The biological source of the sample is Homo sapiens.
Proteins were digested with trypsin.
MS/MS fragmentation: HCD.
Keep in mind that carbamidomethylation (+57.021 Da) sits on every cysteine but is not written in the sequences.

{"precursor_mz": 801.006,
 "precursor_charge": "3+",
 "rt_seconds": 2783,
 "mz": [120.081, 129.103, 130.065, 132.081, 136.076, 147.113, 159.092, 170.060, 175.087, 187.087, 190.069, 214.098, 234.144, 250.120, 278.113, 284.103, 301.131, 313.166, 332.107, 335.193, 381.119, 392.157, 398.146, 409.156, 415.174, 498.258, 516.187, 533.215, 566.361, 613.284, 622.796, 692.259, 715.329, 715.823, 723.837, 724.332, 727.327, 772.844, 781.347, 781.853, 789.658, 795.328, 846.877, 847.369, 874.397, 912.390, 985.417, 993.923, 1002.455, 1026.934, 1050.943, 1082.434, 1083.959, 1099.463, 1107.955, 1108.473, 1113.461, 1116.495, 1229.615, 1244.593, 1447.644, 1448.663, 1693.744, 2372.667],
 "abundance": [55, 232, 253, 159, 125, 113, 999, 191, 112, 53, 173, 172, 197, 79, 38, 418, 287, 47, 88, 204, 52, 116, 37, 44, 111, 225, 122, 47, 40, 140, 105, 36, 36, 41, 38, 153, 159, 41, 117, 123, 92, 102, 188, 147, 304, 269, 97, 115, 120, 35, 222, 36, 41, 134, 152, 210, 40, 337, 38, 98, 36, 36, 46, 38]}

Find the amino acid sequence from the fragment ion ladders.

The 3+ precursor ion, m/z 801.006, has neutral mass 2399.996 Da.

y-ion ladder, read starting at the C-terminus, from H2O plus a proton (19.018):
y1 147.113: +128.095 = K
y2 234.144: +87.031 = S
y3 335.193: +101.049 = T
y4 498.258: +163.065 = Y
y5 613.284: +115.026 = D
y6 727.327: +114.043 = N
y7 874.397: +147.070 = F
y8 1002.455: +128.058 = Q
y9 1116.495: +114.040 = N
y10 1244.593: +128.098 = K
What is left from the last y ion to MH+: 1156.41 = residues left unassigned

b series read N-terminus first; origin at a proton (1.007):
b2 301.131: +300.124 = a gap, perhaps H + Y, or N + W
b3 415.174: +114.043 = N

Joining the ladders at b 415.174 and y 1244.593: 742.24 = residues left unassigned

Sequence with mass gaps: [300.124 Da]N[742.24 Da]KNQFNDYTSK.

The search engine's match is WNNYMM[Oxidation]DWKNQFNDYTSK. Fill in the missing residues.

WN accounts for the 300.124 gap (calc. 300.122).
YMM[Oxidation]DW accounts for the 742.24 gap (calc. 742.245).
The peptide's calculated mass is 2399.994 Da.

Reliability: very likely
Other possibilities: WNNYMMDW[Oxidation]KNQFNDYTSK (long shot); WNNYM[Oxidation]MDWKNQFNDYTSK (long shot)
Peak identities, taking the likeliest candidate: [(147.11, "y1"), (234.14, "y2"), (335.19, "y3"), (498.26, "y4"), (613.28, "y5"), (727.33, "y6"), (874.40, "y7"), (1002.46, "y8"), (1116.50, "y9"), (1244.59, "y10"), (622.80, "y10++"), (846.88, "y13++"), (912.39, "y14++"), (993.92, "y15++"), (1050.94, "y16++"), (1107.96, "y17++"), (301.13, "b2"), (415.17, "b3"), (129.10, "y1-H2O"), (1099.46, "y9-NH3"), (284.10, "b2-NH3"), (398.15, "b3-NH3"), (795.33, "p-NH3+++"), (250.12, "int. NY-CO"), (278.11, "int. NY"), (392.16, "int. NNY"), (409.16, "int. NYM"), (120.08, "immonium F"), (136.08, "immonium Y"), (159.09, "immonium W")]